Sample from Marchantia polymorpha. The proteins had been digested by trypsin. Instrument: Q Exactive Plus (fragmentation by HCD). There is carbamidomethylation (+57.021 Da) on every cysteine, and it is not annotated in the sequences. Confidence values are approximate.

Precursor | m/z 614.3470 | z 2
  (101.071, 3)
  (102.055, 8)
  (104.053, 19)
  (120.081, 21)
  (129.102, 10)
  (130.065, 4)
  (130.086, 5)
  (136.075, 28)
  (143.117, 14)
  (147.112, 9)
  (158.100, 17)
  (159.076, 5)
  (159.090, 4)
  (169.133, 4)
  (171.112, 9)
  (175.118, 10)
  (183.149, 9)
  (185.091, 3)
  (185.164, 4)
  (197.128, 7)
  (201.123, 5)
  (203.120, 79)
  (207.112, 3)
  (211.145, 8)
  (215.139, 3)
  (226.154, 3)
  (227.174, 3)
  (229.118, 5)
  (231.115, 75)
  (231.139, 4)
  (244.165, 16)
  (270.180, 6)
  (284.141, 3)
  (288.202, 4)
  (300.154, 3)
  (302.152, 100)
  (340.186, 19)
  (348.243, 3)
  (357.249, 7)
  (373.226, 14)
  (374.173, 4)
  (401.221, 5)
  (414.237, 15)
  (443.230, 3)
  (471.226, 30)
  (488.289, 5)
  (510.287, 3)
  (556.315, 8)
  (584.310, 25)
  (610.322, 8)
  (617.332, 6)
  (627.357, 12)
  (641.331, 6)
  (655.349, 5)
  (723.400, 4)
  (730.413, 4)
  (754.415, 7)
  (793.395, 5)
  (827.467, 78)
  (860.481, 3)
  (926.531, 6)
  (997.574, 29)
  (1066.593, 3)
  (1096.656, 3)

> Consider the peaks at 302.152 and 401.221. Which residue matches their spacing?
The spacing comes out at 99.069. That corresponds to valine (V), residue mass 99.068.

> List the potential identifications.
MVAVPIEMLPK [99%]

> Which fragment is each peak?
102.055,imm(E)
104.053,imm(M)
129.102,y1-H2O+
130.086,y1-NH3+
143.117,int. VA-CO
147.112,y1+
169.133,int. VP-CO
171.112,int. VA
183.149,int. PI-CO
197.128,int. VP
203.120,a2+
211.145,int. PI
226.154,y2-H2O+
231.115,b2+
244.165,y2+
270.180,int. VAV
284.141,b3-H2O+
302.152,b3+
340.186,int. PIE
357.249,y3+
373.226,a4+
374.173,int. IEM
401.221,b4+
414.237,y7++
471.226,int. PIEM
488.289,y4+
584.310,int. PIEML
617.332,y5+
730.413,y6+
827.467,y7+
926.531,y8+
997.574,y9+

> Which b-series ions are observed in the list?
b2, b3 and b4.